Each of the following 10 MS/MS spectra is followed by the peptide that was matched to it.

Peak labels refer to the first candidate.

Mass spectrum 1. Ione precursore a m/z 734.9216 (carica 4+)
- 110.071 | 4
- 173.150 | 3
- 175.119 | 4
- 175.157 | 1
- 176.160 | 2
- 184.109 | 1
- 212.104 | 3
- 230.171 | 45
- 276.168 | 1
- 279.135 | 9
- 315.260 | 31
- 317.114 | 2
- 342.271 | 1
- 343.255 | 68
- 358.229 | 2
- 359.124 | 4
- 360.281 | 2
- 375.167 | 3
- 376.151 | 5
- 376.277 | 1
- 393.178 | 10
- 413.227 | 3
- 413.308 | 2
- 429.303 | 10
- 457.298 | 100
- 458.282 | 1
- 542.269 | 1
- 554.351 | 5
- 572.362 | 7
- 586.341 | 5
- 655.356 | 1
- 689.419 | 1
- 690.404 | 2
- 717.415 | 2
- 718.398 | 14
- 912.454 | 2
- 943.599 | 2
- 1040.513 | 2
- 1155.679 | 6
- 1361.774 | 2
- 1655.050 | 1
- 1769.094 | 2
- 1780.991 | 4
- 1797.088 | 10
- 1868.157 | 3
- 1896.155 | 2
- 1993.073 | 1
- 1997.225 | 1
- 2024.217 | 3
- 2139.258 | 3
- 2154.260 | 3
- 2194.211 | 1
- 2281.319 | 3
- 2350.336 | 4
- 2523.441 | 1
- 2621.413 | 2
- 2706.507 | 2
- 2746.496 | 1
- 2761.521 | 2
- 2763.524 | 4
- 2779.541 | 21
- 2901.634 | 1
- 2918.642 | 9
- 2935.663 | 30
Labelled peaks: 175.119 -> y1; 276.168 -> y2; 413.227 -> y3; 542.269 -> y4; 655.356 -> y5; 912.454 -> y7; 1040.513 -> y8; 1780.991 -> y13; 1993.073 -> y15; 2350.336 -> y16; 358.229 -> b1; 586.341 -> b3; 943.599 -> b4; 1155.679 -> b6; 1797.088 -> b10; 1896.155 -> b11; 2024.217 -> b12; 2281.319 -> b14; 2523.441 -> b16; 1769.094 -> a10; 1868.157 -> a11; 2935.663 -> prec; 110.071 -> Imm-H; 230.171 -> intact tag
Leading candidate: [+229.1629]-QLDK[+229.1629]PDK[+229.1629]GLNVQEQLEHTR isolated at M+1
How sure: 90%
Modified residues: a TMT 6/10/11-plex tag on the N-terminus, a TMT 6/10/11-plex tag on K4 and a TMT 6/10/11-plex tag on K7
Chemical formula: C119[13C]12H218N33[15N]3O39
Species: Homo sapiens

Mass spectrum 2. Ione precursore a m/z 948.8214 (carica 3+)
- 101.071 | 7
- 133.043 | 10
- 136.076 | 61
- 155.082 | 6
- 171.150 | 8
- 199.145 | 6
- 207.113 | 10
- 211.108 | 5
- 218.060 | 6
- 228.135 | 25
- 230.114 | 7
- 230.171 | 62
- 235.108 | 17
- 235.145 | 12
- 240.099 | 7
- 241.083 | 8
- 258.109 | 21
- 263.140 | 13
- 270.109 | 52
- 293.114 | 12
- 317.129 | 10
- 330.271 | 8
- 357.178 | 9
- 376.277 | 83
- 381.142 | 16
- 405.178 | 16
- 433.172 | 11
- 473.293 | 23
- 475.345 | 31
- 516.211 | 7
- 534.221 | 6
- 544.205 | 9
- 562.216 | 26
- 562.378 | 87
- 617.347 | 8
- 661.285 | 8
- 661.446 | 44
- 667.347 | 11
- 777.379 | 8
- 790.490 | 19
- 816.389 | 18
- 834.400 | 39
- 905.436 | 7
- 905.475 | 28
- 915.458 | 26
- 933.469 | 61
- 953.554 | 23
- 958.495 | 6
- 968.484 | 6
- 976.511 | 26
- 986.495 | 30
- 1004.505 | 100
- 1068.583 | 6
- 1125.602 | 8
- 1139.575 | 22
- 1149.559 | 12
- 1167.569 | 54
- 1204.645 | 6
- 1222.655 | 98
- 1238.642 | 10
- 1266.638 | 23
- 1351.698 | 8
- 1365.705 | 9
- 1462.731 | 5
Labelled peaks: 376.277 -> y1; 475.345 -> y2; 562.378 -> y3; 661.446 -> y4; 790.490 -> y5; 953.554 -> y6; 1068.583 -> y7; 1125.602 -> y8; 1222.655 -> y9; 1351.698 -> y10; 473.293 -> b2; 617.347 -> b4; 777.379 -> b5; 834.400 -> b6; 933.469 -> b7; 1004.505 -> b8; 1167.569 -> b9; 1266.638 -> b10; 1365.705 -> b11; 1204.645 -> y9-H2O; 667.347 -> y10-H2O 2+; 1462.731 -> y11-NH3; 816.389 -> b6-H2O; 915.458 -> b7-H2O; 986.495 -> b8-H2O; 1149.559 -> b9-H2O; 330.271 -> a1; 905.475 -> a7; 976.511 -> a8; 1139.575 -> a9; 1238.642 -> a10; 155.082 -> int. PG; 171.150 -> int. VV-CO; 199.145 -> int. VV; 207.113 -> int. AY-CO; 218.060 -> int. C[+57.0215]G; 228.135 -> int. VQ; 230.114 -> int. QE-CO; 235.108 -> int. AY; 235.145 -> int. YV-CO; 240.099 -> int. QE-H2O; 258.109 -> int. QE; 263.140 -> int. YV; 270.109 -> int. PGD; 293.114 -> int. YE; 317.129 -> int. C[+57.0215]GV; 357.178 -> int. VQE; 433.172 -> int. PGDY; 562.216 -> int. PGDYE; 661.285 -> int. PGDYEV; 101.071 -> Imm-Q; 133.043 -> Imm-C(cam); 136.076 -> Imm-Y; 230.171 -> intact tag
Leading candidate: K[+229.1629]DGSC[+57.0215]GVAYVVQEPGDYEVSVK[+229.1629]
How sure: 99%
Modified residues: a TMT 6/10/11-plex tag on K1, carbamidomethylation on C5 and a TMT 6/10/11-plex tag on K22
Chemical formula: C119[13C]8H200N28[15N]2O41S
Mass error: +0.2 ppm
Species: Homo sapiens

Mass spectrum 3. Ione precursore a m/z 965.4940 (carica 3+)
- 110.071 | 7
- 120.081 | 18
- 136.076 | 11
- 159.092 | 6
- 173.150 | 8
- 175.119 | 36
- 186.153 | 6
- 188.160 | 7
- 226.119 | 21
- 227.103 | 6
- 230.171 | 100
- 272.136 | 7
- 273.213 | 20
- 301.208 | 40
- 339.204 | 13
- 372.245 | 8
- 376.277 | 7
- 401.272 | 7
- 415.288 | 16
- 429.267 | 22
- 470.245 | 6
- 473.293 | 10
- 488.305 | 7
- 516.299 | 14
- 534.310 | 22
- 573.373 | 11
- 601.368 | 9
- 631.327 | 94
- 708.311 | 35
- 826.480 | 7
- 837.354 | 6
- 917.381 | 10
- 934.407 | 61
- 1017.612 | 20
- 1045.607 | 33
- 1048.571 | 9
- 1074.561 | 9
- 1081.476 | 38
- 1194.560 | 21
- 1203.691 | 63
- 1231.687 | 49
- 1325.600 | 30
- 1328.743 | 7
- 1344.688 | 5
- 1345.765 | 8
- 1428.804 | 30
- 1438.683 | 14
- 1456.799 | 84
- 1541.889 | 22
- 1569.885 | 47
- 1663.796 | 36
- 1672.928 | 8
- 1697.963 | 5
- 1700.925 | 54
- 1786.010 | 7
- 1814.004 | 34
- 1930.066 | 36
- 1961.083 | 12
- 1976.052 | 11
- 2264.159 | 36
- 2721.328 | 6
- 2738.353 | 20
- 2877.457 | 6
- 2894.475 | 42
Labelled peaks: 175.119 -> y1; 708.311 -> y6; 837.354 -> y7; 934.407 -> y8; 1081.476 -> y9; 1194.560 -> y10; 1325.600 -> y11; 1438.683 -> y12; 1663.796 -> y14; 2264.159 -> y17; 301.208 -> b1; 429.267 -> b2; 516.299 -> b3; 631.327 -> b4; 1045.607 -> b6; 1231.687 -> b7; 1328.743 -> b8; 1456.799 -> b9; 1569.885 -> b10; 1700.925 -> b11; 1814.004 -> b12; 1961.083 -> b13; 272.136 -> y2-NH3; 917.381 -> y8-NH3; 273.213 -> a1; 401.272 -> a2; 488.305 -> a3; 1017.612 -> a6; 1203.691 -> a7; 1428.804 -> a9; 1541.889 -> a10; 1672.928 -> a11; 1786.010 -> a12; 2894.475 -> prec; 226.119 -> int. PQ; 227.103 -> int. PE; 339.204 -> int. PQI; 415.288 -> int. GK[+229.1629]; 470.245 -> int. PQIM; 601.368 -> int. GK[+229.1629]W; 120.081 -> Imm-F; 159.092 -> Imm-W; 230.171 -> intact tag
Leading candidate: [+229.1629]-AQSN[+0.9840]GK[+229.1629]WPQIMIFPEGTC[+57.0215]TNR
How sure: 99%
Modified residues: a TMT 6/10/11-plex tag on the N-terminus, deamidation on N4, a TMT 6/10/11-plex tag on K6 and carbamidomethylation on C18
Chemical formula: C121[13C]8H202N32[15N]2O37S2
Mass error: -0.7 ppm
Species: Homo sapiens

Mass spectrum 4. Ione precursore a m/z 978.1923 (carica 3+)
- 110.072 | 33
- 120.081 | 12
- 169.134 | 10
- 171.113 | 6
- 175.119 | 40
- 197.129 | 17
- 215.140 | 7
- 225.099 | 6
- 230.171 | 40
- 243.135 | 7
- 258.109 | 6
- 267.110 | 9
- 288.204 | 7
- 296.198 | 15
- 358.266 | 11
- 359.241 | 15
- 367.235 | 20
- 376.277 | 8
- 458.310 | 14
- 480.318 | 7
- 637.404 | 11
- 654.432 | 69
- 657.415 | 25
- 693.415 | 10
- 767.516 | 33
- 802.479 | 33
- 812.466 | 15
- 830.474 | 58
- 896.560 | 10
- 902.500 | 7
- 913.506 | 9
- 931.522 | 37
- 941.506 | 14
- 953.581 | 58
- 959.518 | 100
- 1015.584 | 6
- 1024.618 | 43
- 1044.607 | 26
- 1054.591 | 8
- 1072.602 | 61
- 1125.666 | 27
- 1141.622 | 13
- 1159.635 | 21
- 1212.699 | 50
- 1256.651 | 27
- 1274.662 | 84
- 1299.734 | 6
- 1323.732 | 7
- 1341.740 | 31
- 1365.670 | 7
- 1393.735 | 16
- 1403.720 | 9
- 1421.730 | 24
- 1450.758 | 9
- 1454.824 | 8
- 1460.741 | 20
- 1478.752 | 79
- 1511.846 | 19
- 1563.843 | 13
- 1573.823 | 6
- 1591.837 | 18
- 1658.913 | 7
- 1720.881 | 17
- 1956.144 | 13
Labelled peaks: 175.119 -> y1; 288.204 -> y2; 359.241 -> y3; 458.310 -> y4; 654.432 -> y6; 767.516 -> y7; 896.560 -> y8; 953.581 -> y9; 1024.618 -> y10; 1125.666 -> y11; 1212.699 -> y12; 1341.740 -> y13; 1454.824 -> y14; 1511.846 -> y15; 1658.913 -> y16; 693.415 -> b4; 830.474 -> b5; 959.518 -> b6; 1072.602 -> b7; 1159.635 -> b8; 1274.662 -> b9; 1421.730 -> b10; 1478.752 -> b11; 1591.837 -> b12; 1720.881 -> b13; 637.404 -> y6-NH3; 1323.732 -> y13-H2O; 812.466 -> b5-H2O; 941.506 -> b6-H2O; 1054.591 -> b7-H2O; 1141.622 -> b8-H2O; 1256.651 -> b9-H2O; 1403.720 -> b10-H2O; 1460.741 -> b11-H2O; 1573.823 -> b12-H2O; 802.479 -> a5; 931.522 -> a6; 1044.607 -> a7; 1393.735 -> a10; 1450.758 -> a11; 1563.843 -> a12; 169.134 -> int. PV-CO; 171.113 -> int. GL; 197.129 -> int. PV; 215.140 -> int. EL-CO; 225.099 -> int. SH; 243.135 -> int. EL; 258.109 -> int. AGE; 267.110 -> int. HE; 296.198 -> int. PVV; 367.235 -> int. PVVA; 480.318 -> int. PVVAI; 110.072 -> Imm-H; 120.081 -> Imm-F; 230.171 -> intact tag
Leading candidate: K[+229.1629]TFSHELSDFGLESTAGEIPVVAIR
How sure: 99%
Modified residues: a TMT 6/10/11-plex tag on K1
Chemical formula: C129[13C]4H211N32[15N]O41
Mass error: +0.2 ppm
Species: Homo sapiens

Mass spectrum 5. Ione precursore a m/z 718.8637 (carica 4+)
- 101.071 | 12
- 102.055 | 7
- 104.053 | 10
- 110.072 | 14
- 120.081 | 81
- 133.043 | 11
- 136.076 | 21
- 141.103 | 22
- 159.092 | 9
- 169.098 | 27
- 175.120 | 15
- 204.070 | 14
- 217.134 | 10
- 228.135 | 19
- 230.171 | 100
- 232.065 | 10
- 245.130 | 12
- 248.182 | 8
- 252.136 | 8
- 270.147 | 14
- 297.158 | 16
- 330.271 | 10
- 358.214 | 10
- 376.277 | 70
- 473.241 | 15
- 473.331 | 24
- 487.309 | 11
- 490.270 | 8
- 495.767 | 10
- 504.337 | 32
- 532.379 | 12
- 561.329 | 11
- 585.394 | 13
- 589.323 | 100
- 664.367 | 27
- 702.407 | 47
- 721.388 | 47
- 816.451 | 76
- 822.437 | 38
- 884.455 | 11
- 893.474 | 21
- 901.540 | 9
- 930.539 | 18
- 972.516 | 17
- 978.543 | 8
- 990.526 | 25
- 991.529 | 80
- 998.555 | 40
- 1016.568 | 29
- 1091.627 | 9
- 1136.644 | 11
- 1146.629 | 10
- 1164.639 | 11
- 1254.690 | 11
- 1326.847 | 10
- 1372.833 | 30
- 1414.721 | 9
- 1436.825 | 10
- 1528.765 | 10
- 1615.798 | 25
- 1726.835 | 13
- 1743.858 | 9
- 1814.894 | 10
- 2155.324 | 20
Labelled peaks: 175.120 -> y1; 532.379 -> y2; 978.543 -> y5; 1091.627 -> y6; 1254.690 -> y7; 1414.721 -> y8; 1528.765 -> y9; 1615.798 -> y10; 1743.858 -> y11; 1814.894 -> y12; 358.214 -> b3; 1726.835 -> y11-NH3; 884.455 -> b8-H2O; 101.071 -> Imm-Q; 102.055 -> Imm-E; 104.053 -> Imm-M; 120.081 -> Imm-F; 133.043 -> Imm-C(cam); 136.076 -> Imm-Y; 159.092 -> Imm-W; 230.171 -> intact tag
Leading candidate: LPFLDSQTGVAQSNC[+57.0215]YIWMEK[+229.1629]R
How sure: 99%
Modified residues: carbamidomethylation on C15 and a TMT 6/10/11-plex tag on K21
Chemical formula: C125[13C]4H199N32[15N]O37S2
Mass error: +0.2 ppm
Species: Homo sapiens

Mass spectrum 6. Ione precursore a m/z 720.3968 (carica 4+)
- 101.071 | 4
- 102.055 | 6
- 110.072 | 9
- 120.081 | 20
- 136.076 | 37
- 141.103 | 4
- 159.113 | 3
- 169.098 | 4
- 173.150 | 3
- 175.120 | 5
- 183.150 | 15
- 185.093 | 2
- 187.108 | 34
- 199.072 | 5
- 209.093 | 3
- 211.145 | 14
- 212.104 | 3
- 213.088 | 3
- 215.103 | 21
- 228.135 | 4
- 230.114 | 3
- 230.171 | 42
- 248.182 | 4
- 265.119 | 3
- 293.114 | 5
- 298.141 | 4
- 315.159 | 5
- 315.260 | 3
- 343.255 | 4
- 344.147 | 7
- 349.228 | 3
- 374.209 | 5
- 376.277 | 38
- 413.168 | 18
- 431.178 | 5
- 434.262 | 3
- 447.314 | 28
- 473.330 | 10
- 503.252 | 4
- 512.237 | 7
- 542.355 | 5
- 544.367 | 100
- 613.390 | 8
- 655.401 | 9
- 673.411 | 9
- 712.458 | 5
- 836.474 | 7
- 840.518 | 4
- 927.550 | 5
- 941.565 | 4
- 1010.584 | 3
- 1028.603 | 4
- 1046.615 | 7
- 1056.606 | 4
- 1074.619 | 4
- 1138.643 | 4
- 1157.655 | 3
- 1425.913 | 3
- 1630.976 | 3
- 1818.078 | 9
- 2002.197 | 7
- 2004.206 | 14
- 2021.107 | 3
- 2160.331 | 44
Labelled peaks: 376.277 -> y1; 447.314 -> y2; 544.367 -> y3; 673.411 -> y4; 836.474 -> y5; 1046.615 -> y7; 215.103 -> b2; 344.147 -> b3; 431.178 -> b4; 655.401 -> y4-H2O; 1028.603 -> y7-H2O; 413.168 -> b4-H2O; 512.237 -> b5-H2O; 187.108 -> a2; 141.103 -> int. PA-CO; 169.098 -> int. PA; 183.150 -> int. PL-CO; 185.093 -> int. PS; 211.145 -> int. PL; 212.104 -> int. QT-H2O; 228.135 -> int. VQ; 230.114 -> int. QT; 265.119 -> int. YE-CO; 293.114 -> int. YE; 298.141 -> int. EPA; 374.209 -> int. PLY; 503.252 -> int. PLYE; 542.355 -> int. PSK[+229.1629]; 613.390 -> int. PSK[+229.1629]A; 712.458 -> int. PSK[+229.1629]AV; 101.071 -> Imm-Q; 102.055 -> Imm-E; 120.081 -> Imm-F; 136.076 -> Imm-Y; 230.171 -> intact tag
Leading candidate: DVESVQTPSK[+229.1629]AVGASFPLYEPAK[+229.1629]
How sure: 90%
Modified residues: a TMT 6/10/11-plex tag on K10 and a TMT 6/10/11-plex tag on K23
Chemical formula: C125[13C]8H210N28[15N]2O40
Mass error: +1.8 ppm
Species: Homo sapiens

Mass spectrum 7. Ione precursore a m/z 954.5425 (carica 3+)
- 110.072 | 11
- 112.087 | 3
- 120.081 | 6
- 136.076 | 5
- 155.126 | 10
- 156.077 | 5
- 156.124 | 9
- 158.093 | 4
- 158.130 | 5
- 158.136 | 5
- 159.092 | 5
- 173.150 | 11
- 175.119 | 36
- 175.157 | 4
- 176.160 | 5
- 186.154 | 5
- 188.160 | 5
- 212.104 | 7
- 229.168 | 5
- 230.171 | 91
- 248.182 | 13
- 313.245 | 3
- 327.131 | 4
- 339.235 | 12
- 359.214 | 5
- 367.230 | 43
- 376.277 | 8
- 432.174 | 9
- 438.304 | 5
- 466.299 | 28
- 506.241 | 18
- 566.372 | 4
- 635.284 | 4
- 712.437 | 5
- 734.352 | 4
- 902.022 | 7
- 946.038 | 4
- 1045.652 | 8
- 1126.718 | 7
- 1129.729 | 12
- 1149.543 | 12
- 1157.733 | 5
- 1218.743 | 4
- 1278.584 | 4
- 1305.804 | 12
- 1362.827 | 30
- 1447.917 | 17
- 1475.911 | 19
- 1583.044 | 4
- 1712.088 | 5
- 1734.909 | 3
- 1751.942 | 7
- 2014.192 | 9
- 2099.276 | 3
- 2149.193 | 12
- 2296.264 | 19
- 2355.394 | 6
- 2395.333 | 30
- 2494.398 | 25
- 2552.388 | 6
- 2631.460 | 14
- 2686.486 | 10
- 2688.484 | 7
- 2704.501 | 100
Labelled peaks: 175.119 -> y1; 506.241 -> y4; 635.284 -> y5; 734.352 -> y6; 1149.543 -> y10; 1278.584 -> y11; 1734.909 -> y13; 2149.193 -> y15; 2296.264 -> y16; 2395.333 -> y17; 2494.398 -> y18; 367.230 -> b1; 466.299 -> b2; 712.437 -> b4; 1126.718 -> b6; 1583.044 -> b8; 1712.088 -> b9; 2014.192 -> b12; 2355.394 -> b15; 158.093 -> y1-NH3; 339.235 -> a1; 438.304 -> a2; 110.072 -> Imm-H; 112.087 -> Imm-R-NH3; 120.081 -> Imm-F; 230.171 -> intact tag
Leading candidate: [+229.1629]-HVVFGK[+229.1629]VK[+229.1629]EGMNIVEAMER isolated at M+1
How sure: 99%
Modified residues: a TMT 6/10/11-plex tag on the N-terminus, a TMT 6/10/11-plex tag on K6 and a TMT 6/10/11-plex tag on K8
Chemical formula: C119[13C]12H217N30[15N]3O33S2
Species: Homo sapiens

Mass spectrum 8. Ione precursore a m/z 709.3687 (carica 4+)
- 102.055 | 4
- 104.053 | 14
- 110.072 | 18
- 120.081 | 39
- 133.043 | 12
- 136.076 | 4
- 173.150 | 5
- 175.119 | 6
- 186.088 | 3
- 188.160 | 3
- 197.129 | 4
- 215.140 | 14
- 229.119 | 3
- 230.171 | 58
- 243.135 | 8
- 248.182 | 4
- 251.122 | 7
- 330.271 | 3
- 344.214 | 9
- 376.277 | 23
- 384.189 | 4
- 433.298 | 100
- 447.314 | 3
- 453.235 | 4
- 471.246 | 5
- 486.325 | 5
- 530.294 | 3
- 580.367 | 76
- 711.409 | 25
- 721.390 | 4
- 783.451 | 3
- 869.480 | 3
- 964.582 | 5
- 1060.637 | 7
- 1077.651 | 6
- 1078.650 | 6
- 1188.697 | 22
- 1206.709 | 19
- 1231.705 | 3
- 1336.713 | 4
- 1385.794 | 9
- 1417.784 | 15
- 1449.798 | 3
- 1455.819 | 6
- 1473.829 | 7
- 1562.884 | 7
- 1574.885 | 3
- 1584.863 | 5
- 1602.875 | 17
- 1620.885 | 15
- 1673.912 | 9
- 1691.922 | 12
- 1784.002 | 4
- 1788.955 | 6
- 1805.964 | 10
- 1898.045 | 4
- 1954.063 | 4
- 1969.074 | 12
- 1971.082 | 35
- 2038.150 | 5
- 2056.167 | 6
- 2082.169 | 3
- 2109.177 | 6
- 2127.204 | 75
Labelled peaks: 376.277 -> y1; 433.298 -> y2; 580.367 -> y3; 711.409 -> y4; 869.480 -> y6; 243.135 -> b2; 471.246 -> b4; 721.390 -> b6; 1078.650 -> b7; 1206.709 -> b8; 1620.885 -> b12; 1691.922 -> b13; 1805.964 -> b14; 453.235 -> b4-H2O; 1060.637 -> b7-H2O; 1188.697 -> b8-H2O; 1473.829 -> b11-H2O; 1602.875 -> b12-H2O; 1673.912 -> b13-H2O; 102.055 -> a1; 215.140 -> a2; 186.088 -> int. AN; 229.119 -> int. LD; 486.325 -> int. K[+229.1629]Q; 104.053 -> Imm-M; 110.072 -> Imm-H; 120.081 -> Imm-F; 133.043 -> Imm-C(cam); 230.171 -> intact tag
Leading candidate: ELLDLHK[+229.1629]QPTSEANC[+57.0215]SAMFGK[+229.1629]
How sure: 99%
Modified residues: a TMT 6/10/11-plex tag on K7, carbamidomethylation on C15 and a TMT 6/10/11-plex tag on K21
Chemical formula: C117[13C]8H202N30[15N]2O38S2
Mass error: -1.8 ppm
Species: Homo sapiens

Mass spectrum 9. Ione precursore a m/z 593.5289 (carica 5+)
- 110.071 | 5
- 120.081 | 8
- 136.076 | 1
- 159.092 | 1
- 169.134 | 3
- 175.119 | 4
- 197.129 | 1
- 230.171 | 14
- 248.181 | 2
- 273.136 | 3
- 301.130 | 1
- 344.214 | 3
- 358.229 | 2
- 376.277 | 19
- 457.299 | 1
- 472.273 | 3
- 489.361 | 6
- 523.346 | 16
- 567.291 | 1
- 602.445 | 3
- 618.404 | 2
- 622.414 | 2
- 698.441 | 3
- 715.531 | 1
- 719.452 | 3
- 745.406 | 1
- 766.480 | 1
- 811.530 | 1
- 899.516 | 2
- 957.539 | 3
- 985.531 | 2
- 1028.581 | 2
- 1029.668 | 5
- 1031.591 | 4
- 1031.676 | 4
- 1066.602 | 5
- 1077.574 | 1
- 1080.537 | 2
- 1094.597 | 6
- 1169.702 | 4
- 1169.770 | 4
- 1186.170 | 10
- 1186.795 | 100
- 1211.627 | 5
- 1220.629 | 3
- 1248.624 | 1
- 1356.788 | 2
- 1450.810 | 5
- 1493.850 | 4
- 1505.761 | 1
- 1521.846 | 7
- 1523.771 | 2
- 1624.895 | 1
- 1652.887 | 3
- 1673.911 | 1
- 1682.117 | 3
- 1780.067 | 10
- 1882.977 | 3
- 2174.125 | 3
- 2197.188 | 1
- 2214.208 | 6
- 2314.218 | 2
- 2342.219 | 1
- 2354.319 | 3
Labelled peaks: 376.277 -> y1; 523.346 -> y2; 622.414 -> y3; 1356.788 -> y10; 1673.911 -> y13; 301.130 -> b2; 957.539 -> b6; 1094.597 -> b7; 2174.125 -> b17; 2342.219 -> b19; 1077.574 -> b7-NH3; 273.136 -> a2; 1066.602 -> a7; 2314.218 -> a19; 567.291 -> int. PSRPE; 110.071 -> Imm-H; 120.081 -> Imm-F; 159.092 -> Imm-W; 230.171 -> intact tag
Leading candidate: NWLK[+229.1629]EGHPVTSEPSRPEPAVFK[+229.1629]
How sure: 90%
Modified residues: a TMT 6/10/11-plex tag on K4 and a TMT 6/10/11-plex tag on K22
Chemical formula: C130[13C]8H213N33[15N]2O37
Mass error: +0.4 ppm
Species: Homo sapiens

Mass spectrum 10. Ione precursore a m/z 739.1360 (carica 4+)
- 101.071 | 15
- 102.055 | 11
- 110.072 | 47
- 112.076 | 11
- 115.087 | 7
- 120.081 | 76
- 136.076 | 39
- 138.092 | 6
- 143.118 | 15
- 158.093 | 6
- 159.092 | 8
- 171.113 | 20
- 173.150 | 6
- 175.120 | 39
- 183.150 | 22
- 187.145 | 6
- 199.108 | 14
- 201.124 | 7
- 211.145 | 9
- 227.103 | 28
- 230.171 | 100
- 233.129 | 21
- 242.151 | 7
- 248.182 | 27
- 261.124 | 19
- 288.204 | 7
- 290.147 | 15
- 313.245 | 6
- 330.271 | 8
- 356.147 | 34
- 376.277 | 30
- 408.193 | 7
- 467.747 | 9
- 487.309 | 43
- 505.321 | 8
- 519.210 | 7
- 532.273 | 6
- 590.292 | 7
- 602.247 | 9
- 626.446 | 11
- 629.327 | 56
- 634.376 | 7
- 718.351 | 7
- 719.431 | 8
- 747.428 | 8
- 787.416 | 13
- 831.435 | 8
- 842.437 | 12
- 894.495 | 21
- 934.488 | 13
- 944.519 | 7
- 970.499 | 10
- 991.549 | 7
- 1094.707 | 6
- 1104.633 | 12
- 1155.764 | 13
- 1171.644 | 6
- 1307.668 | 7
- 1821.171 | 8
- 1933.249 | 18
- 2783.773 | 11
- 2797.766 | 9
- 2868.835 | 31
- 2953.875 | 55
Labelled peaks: 175.120 -> y1; 290.147 -> y2; 532.273 -> y4; 629.327 -> y5; 842.437 -> y7; 970.499 -> y8; 487.309 -> b2; 747.428 -> b4; 894.495 -> b5; 991.549 -> b6; 1104.633 -> b7; 158.093 -> y1-NH3; 102.055 -> a1; 719.431 -> a4; 356.147 -> int. PEE; 408.193 -> int. PYF; 519.210 -> int. PEEY; 101.071 -> Imm-Q; 120.081 -> Imm-F; 136.076 -> Imm-Y; 230.171 -> intact tag
Leading candidate: EK[+229.1629]PYFPIPEEYTFIQNVPLEDR
How sure: 99%
Modified residues: a TMT 6/10/11-plex tag on K2
Chemical formula: C136[13C]4H206N29[15N]O40
Mass error: +1.2 ppm
Species: Homo sapiens

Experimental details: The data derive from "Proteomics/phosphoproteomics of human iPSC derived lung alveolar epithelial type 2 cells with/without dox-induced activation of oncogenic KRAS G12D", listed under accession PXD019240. Material from Homo sapiens was analysed. Enzyme used for proteolysis: trypsin. MS/MS acquired on Q Exactive HF-X. The peak lists were processed by MaxQuant, which moves fragments of known charge to their 1+ m/z.